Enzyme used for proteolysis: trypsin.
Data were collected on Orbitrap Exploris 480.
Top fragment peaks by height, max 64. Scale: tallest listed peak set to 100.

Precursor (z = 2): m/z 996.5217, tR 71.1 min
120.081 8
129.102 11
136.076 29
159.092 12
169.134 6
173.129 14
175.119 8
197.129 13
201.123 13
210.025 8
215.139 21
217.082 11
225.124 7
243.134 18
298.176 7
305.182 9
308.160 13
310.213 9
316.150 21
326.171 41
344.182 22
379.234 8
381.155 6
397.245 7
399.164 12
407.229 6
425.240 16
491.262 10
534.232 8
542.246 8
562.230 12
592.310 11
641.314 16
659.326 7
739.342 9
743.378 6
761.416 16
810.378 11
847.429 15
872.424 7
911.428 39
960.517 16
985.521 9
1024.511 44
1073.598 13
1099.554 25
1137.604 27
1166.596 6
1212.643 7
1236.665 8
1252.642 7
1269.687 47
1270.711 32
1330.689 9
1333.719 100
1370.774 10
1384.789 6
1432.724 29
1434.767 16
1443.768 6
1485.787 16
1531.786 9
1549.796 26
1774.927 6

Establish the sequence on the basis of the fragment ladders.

The neutral mass is 1991.029 Da for the 2+ precursor at m/z 996.5217.

The y ladder begins at 19.018 (water plus a proton) and is read from the C-terminus:
y ion 305.182: +286.164 = a gap, left open
y ion 491.262: +186.080 = W
y ion 592.310: +101.048 = T
y ion 739.342: +147.032 = M(+15.99)
y ion 810.378: +71.036 = A
y ion 911.428: +101.050 = T
y ion 1024.511: +113.083 = L/I
y ion 1137.604: +113.093 = L/I
y ion 1236.665: +99.061 = V
y ion 1333.719: +97.054 = P
y ion 1434.767: +101.048 = T
y ion 1549.796: +115.029 = D
From the last y ion up to MH+: 442.24 = a gap, left open

The b-ion series, read from the N-terminus, with a start of 1.007 (one proton):
b2 243.134: +242.127 = a gap that could be E + L/I, or K + N
b3 344.182: +101.048 = T
b ion 659.326: +315.144 = a gap, left open

From b 344.182, y 1549.796 and the neutral mass: 99.07 = V

What the steps support is [gap 242.127]TVDTPVLLTAM[+15.9949]TW[gap 286.164]; they leave the rest open. Leu and Ile weigh the same, so both are written L.

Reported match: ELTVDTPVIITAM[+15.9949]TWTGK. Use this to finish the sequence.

EL accounts for the 242.127 gap (calc. 242.127).
TGK accounts for the 286.164 gap (calc. 286.164).
Calculated mass 1991.029 Da; observed 1991.029 Da.

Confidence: 99%
Peaks accounted for: y1-H2O at 129.10, imm. W at 159.09, internal-PV-CO at 169.13, internal-TV-CO at 173.13, internal-PV at 197.13, internal-TV at 201.12, a2 at 215.14, internal-DT at 217.08, b2-H2O at 225.12, b2 at 243.13, internal-TPV at 298.18, y3 at 305.18, internal-PVI at 310.21, internal-TVD at 316.15, b3-H2O at 326.17, b3 at 344.18, b4-H2O at 425.24, y4 at 491.26, y5 at 592.31, b6-H2O at 641.31, b6 at 659.33, y6 at 739.34, y7 at 810.38, y8-CH4SO at 847.43, y8 at 911.43, y9-CH4SO at 960.52, y9 at 1024.51, y10-CH4SO at 1073.60, y10 at 1137.60, y11 at 1236.67, y12 at 1333.72, y13-CH4SO at 1370.77, y13 at 1434.77, y14-CH4SO at 1485.79, y14-H2O at 1531.79, y14 at 1549.80